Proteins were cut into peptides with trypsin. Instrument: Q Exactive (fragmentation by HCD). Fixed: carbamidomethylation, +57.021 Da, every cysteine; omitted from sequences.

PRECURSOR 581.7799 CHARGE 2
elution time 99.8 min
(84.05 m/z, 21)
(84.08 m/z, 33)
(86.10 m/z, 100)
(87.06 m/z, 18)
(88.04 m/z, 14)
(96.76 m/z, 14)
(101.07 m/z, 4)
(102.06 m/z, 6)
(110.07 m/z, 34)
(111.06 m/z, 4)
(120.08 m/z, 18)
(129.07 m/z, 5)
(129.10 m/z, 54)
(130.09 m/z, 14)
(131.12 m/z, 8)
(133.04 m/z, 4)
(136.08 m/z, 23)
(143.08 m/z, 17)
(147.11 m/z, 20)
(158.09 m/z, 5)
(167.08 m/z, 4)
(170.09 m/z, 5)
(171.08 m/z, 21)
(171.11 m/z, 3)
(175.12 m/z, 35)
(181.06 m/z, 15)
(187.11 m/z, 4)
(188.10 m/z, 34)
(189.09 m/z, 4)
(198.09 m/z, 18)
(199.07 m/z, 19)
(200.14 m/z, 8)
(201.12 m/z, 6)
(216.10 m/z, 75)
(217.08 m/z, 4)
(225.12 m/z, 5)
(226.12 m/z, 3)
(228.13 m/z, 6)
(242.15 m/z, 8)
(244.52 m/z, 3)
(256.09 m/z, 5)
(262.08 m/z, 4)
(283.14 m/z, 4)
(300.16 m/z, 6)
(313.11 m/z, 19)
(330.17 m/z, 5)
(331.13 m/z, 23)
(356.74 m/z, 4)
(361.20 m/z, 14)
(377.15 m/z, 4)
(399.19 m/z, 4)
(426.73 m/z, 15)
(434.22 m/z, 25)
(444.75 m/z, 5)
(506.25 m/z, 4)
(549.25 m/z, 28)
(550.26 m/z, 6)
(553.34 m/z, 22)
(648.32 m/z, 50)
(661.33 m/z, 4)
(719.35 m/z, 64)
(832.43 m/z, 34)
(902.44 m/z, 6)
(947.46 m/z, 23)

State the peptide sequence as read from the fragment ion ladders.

Precursor m/z = 581.7799, charge = 2+, neutral mass = 1161.545 Da.

From the C-terminus, the y series, with water plus one proton (19.018) as its origin:
y1 175.12: +156.10 = R
y3 434.22: +259.10 = tentatively C(+57.02) + V, or M + Q, order unknown
y4 549.25: +115.03 = D
y5 648.32: +99.07 = V
y6 719.35: +71.03 = A
y7 832.43: +113.08 = L/I
y8 947.46: +115.03 = D
Gap between the last y ion and the whole peptide (MH+): 215.09 = tentatively N + T, or Q + S, order unknown

b ladder, read from the N-terminal end, beginning with a proton (1.007):
b2 216.10: +215.09 = tentatively N + T, or Q + S, order unknown
b3 331.13: +115.03 = D

Combined: [215.09 Da]DLAVD[259.10 Da]R. These steps give only the mass of each gap. Leu and Ile weigh the same, so both are written L.

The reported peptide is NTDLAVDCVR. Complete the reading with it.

The gap of 215.09 is NT, calculated 215.091.
The gap of 259.10 is C[Carbamidomethyl]V, calculated 259.099.
Whole peptide: calculated 1161.545 Da, measured 1161.545.

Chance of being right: 0.99
Explained peaks: imm L/I (86.10) | b2 (216.10) | y6 (719.35) | y5 (648.32) | y1 (175.12) | y7 (832.43) | a2 (188.10) | y4 (549.25) | y3 (434.22) | y8 (947.46) | b3 (331.13) | b3-H2O (313.11) | b2-NH3 (199.07) | a1 (87.06) | b2-H2O (198.09) | imm D (88.04) | int(DLA) (300.16) | int(TDL) (330.17) | y1-NH3 (158.09) | int(TD) (217.08) | int(TD-CO) (189.09) | imm C(cam) (133.04) | int(AV) (171.11)